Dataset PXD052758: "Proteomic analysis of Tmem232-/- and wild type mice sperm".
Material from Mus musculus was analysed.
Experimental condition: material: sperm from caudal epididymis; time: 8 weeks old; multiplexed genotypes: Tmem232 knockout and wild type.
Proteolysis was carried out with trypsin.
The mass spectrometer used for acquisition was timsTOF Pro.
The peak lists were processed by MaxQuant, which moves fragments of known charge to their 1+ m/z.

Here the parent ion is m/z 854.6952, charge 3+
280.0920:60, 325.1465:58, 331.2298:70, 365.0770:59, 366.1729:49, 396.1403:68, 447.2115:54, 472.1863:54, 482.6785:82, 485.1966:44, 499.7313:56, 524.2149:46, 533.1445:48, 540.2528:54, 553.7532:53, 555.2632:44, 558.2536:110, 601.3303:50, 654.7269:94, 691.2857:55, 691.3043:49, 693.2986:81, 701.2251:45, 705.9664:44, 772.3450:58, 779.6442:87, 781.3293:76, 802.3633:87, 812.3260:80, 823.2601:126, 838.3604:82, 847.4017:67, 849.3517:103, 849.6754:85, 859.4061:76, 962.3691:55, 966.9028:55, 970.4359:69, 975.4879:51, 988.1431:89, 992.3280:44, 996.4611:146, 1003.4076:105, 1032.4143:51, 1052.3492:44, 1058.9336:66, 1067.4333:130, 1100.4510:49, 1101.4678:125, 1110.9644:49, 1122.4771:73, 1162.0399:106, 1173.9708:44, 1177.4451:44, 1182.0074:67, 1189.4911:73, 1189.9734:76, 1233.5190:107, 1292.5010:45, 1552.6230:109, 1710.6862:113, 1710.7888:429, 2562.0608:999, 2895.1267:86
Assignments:
* 859.4061 = y_7
* 996.4611 = y_8 +H
* 772.3450 = y_14^2
* 1189.4911 = y_22^2
* 558.2536 = b_6
* 962.3691 = b_9 +C(+57.02)ED
* 1177.4451 = b_12 +GSA
* 1100.4510 = b_21^2
* 553.7532 = y_9-H2O^2
* 1101.4678 = y_20-H2O^2
* 325.1465 = b_4-H2O
* 2562.0608 = precursor
Peptide candidates:
#1 PSGTSQC(+57.02)EDGSAGGFQHLDMHSEK - 90%
Mods: carbamidomethylation on C7 | Matched intensity: 32% | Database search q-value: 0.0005 | Protein: Cystathionine beta-synthase (Cbs, Q91WT9) | Location: 2-25 | Species: Mus musculus